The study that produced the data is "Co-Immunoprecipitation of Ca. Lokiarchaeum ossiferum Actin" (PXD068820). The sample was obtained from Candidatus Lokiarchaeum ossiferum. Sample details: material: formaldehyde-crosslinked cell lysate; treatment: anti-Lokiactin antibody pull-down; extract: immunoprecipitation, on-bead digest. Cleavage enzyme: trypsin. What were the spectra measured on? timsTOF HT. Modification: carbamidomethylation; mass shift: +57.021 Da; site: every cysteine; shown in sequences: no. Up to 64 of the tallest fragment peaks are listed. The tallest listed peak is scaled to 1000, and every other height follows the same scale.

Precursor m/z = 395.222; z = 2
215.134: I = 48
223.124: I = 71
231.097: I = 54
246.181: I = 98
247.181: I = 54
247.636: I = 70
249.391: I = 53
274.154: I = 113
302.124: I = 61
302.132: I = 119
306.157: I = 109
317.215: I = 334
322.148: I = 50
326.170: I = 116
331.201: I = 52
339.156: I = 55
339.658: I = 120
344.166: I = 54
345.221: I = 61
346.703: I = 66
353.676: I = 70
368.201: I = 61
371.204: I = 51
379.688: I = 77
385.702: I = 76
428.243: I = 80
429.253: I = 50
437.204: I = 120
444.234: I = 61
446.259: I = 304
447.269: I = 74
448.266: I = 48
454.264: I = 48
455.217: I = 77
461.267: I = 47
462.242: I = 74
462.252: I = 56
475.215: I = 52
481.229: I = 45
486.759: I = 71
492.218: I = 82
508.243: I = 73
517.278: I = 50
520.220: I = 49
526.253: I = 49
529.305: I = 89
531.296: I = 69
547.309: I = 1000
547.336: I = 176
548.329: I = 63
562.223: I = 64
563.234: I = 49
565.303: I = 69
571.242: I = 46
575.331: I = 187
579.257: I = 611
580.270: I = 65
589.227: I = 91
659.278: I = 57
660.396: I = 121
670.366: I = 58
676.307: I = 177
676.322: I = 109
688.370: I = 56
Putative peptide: ELTEAVK
Certainty: 0.98
Alternatives: -
Modifications: none
Molecular formula: C34H60N8O13
Calculated monoisotopic mass: 788.4280 Da
Explained intensity: 37%
Bonds covered: 5 of 6
Protein match: Small ribosomal subunit protein uS3 (rps3, A0ABY6HWR7)
Taxon: Candidatus Lokiarchaeum
Observed mass: 788.429 Da
What each peak is:
547.309	y5
317.215	y3
446.259	y4
660.396	y6
302.132	int TEA
326.170	b3-H2O
274.154	y5++
246.181	y2
529.305	y5-H2O
428.243	y4-H2O
455.217	b4-H2O
526.253	b5-H2O